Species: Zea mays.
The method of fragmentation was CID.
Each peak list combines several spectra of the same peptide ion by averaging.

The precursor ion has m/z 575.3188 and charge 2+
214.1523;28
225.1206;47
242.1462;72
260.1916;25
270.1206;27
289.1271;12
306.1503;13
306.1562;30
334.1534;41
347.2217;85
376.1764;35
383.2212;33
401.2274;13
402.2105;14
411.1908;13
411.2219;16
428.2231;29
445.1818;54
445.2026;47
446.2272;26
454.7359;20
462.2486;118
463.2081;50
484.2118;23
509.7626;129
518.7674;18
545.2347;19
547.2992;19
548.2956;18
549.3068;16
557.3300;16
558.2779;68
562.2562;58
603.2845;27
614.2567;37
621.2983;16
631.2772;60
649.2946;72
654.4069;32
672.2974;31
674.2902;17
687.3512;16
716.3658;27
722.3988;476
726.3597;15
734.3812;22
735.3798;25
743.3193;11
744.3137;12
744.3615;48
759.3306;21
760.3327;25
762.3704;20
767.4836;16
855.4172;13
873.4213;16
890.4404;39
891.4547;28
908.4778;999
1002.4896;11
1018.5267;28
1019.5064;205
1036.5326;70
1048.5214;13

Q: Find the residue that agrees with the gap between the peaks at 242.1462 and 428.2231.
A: A gap of 186.0769 fits tryptophan (W), residue mass 186.0793.

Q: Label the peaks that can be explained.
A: [(260.1916, "y2+ +IK"), (347.2217, "y3+ +S"), (462.2486, "y4+ +D"), (722.3988, "y6+ +FL"), (908.4778, "y7+ +W"), (454.7359, "y7++"), (1036.5326, "y8+ +Q"), (518.7674, "y8++"), (242.1462, "b2+ +LQ"), (428.2231, "b3+ +W"), (890.4404, "b7+"), (557.3300, "y5-H2O+"), (891.4547, "y7-NH3+"), (446.2272, "y7-NH3++"), (1018.5267, "y8-H2O+"), (1019.5064, "y8-NH3+"), (509.7626, "y8-H2O++"), (225.1206, "b2-NH3+"), (411.1908, "b3-NH3+"), (214.1523, "a2+"), (306.1562, "internal WF-CO"), (334.1534, "internal WF"), (376.1764, "internal FLD"), (463.2081, "internal FLDS"), (562.2562, "internal WFLD")]

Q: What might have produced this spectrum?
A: LQWFLDSIK (firm, 99%)

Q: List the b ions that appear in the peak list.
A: b2, b3 and b7.

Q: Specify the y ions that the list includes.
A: y2, y3, y4, y6, y7 and y8.

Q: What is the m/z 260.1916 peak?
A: The peak at m/z 260.1916 belongs to y2+, i.e. the last 2 residues (IK), charge 1+.